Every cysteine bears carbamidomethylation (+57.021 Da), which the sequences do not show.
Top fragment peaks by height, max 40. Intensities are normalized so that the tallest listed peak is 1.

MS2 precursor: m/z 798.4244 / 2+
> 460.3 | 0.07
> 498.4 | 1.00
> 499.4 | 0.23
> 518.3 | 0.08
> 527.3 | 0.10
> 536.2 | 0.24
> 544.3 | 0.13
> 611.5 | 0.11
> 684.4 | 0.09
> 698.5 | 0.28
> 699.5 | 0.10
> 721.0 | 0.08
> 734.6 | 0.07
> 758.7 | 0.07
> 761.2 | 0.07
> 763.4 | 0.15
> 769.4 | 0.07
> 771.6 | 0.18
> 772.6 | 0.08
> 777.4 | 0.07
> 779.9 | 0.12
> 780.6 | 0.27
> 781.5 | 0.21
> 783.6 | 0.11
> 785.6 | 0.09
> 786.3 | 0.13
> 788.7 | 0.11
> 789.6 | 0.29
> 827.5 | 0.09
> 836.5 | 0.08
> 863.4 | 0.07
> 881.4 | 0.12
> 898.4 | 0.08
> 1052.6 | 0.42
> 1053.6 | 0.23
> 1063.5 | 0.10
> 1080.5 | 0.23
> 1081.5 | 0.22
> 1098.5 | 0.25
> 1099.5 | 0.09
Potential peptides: {"VTDNNPQESIPLLR": "probable, 90%"}
Molecular formula: C68H114N20O24
Theoretical neutral mass: 1594.8315 Da
Error: +1.7 ppm
Intensity explained: 58%
Neutral mass: 1594.834 Da
Stretches of unproven order: V1-N5, P6-Q7, P11-R14
Matched peaks: y4 (498.4) | y4 isotope (499.4) | b5-NH3 or y9++ (527.3) | b5 (544.3) | y5 (611.5) | y6 (698.5) | y6 isotope (699.5) | b7 (769.4) | precursor-H2O++ (789.6) | y7 (827.5) | b8-NH3 (881.4) | b8 (898.4) | y9 (1052.6) | y9 isotope (1053.6) | b10-H2O (1080.5) | b10 (1098.5) | b10 isotope (1099.5)

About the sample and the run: The sample under study is from Magallana gigas. Experimental condition: material: gill mitochondria; extract: phosphoprotein-enriched mitochondrial proteins. Digestion enzyme: trypsin. Expect fragment mass errors of up to 0.5 m/z.